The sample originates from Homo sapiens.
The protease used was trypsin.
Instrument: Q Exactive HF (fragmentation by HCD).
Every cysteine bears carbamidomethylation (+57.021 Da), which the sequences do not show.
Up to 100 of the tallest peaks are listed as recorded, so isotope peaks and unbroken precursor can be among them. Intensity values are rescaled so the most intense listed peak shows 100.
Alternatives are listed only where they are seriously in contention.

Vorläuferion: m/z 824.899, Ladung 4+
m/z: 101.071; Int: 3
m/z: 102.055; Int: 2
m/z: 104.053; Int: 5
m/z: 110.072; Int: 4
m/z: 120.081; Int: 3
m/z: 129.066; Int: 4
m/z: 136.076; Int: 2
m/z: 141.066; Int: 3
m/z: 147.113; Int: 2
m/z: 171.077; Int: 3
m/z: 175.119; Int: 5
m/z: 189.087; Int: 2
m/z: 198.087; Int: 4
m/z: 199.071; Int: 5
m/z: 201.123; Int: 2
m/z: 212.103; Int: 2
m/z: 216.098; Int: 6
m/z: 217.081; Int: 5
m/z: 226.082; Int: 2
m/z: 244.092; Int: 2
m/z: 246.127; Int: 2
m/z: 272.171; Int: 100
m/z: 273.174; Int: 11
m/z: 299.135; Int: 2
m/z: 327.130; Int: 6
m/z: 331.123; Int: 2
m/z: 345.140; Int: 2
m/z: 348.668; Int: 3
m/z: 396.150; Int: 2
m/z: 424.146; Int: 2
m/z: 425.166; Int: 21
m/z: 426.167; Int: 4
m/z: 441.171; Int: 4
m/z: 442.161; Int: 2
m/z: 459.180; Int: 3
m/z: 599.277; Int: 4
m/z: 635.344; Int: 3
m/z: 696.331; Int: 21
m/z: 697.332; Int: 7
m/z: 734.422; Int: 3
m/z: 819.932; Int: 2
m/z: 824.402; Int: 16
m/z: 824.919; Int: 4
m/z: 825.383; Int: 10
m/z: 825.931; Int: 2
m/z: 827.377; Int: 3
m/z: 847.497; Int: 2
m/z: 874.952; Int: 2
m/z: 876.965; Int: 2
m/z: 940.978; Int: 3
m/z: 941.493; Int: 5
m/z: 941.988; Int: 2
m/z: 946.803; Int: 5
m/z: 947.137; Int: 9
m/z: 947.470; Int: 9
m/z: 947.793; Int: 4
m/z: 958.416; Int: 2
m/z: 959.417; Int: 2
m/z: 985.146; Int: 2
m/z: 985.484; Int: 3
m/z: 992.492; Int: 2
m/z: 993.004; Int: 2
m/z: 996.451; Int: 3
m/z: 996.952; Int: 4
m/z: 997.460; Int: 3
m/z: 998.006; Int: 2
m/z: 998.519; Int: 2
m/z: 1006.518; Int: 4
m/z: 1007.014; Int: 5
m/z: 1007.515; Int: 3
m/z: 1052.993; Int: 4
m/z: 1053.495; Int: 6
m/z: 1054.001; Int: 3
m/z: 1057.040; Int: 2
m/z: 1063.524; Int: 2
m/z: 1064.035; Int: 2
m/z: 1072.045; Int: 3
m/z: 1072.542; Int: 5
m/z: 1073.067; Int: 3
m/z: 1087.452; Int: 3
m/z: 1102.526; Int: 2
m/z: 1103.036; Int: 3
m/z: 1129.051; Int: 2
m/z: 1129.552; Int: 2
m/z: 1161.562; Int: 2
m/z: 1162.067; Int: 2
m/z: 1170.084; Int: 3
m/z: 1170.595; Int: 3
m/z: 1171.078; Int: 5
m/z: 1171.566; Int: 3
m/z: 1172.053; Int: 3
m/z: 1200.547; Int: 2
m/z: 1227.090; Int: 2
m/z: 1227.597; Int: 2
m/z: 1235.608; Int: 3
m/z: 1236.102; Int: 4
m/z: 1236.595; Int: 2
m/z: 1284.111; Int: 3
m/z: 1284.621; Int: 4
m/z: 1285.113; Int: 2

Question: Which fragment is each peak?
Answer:
mz,ion
101.071,a2
102.055,imm. E
104.053,imm. M
110.072,imm. H
129.066,b2
175.119,y1
189.087,int. SE-CO
198.087,b3-H2O
199.071,int. SE-H2O
201.123,int. SI
212.103,int. NP
216.098,b3
217.081,int. SE
226.082,int. EN-H2O
244.092,int. EN
272.171,y2
273.174,y2 isotope
299.135,int. NPS
327.130,b4-H2O
331.123,int. SEN
345.140,b4
348.668,y6++
425.166,int. PPDD
426.167,int. PPDD isotope
441.171,b5-H2O
442.161,b5-NH3
459.180,b5
599.277,y5
696.331,y6
697.332,y6 isotope
827.377,y7
946.803,y26+++
947.137,y26+++ isotope
947.470,y26+++ 2nd isotope
958.416,y8
959.417,y8 isotope
996.451,y18++
996.952,y18++ isotope
997.460,y18++ 2nd isotope
1052.993,y19++
1053.495,y19++ isotope
1054.001,y19++ 2nd isotope
1087.452,y9
1102.526,y20++
1103.036,y20++ isotope
1161.562,b23-NH3++
1162.067,b23-NH3++ isotope
1170.084,b23++
1170.595,b23++ isotope
1200.547,y10
1227.090,b24-NH3++
1227.597,b24-NH3++ isotope
1235.608,b24++
1236.102,b24++ isotope
1236.595,b24++ 2nd isotope

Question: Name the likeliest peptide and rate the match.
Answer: AGSENPSISLHVIGLNGPTHDLEMMPPDDPR - high

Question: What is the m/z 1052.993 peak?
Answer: m/z 1052.993: y19++, the last 19 residues (IGLNGPTHDLEMMPPDDPR), charge 2+.